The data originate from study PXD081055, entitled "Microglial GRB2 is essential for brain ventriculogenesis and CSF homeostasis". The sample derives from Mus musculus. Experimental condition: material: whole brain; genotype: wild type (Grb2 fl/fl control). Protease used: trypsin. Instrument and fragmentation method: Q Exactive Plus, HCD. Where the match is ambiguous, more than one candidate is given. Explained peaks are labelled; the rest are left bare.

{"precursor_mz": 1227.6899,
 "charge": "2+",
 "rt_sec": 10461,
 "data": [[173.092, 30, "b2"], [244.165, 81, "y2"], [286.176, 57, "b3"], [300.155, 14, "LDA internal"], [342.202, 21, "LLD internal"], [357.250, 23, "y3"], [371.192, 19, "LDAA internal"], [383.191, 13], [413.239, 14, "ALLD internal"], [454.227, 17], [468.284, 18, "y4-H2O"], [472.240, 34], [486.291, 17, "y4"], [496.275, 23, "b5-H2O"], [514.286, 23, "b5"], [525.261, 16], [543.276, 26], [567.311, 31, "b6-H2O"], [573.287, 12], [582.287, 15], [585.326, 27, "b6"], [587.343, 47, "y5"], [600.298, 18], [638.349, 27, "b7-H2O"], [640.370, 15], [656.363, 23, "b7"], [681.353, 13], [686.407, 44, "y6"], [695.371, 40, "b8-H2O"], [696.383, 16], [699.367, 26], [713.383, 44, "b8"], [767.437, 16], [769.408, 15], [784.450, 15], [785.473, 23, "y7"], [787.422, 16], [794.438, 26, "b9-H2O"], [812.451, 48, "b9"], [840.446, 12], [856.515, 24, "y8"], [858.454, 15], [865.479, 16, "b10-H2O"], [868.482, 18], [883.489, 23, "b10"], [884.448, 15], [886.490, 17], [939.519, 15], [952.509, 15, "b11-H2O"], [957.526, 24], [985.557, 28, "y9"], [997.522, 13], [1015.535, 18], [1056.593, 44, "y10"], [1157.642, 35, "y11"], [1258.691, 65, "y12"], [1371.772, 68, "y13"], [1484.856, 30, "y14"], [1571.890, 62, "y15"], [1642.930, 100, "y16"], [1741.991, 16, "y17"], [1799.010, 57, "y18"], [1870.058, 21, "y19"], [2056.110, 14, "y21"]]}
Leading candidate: TALLDAAGVASLLTTAEAVVTEIPK
Est. probability: 99%
Mods: none | Precursor error: +1.0 ppm | Share of listed intensity explained: 76% | Bonds covered: 22 of 24 | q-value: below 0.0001 | Source protein: 60 kDa heat shock protein, mitochondrial (Hspd1, P63038) | Protein positions: 527-551 | Observed mass: 2453.365 Da | Order not shown by the fragments: T1-A2, P24-K25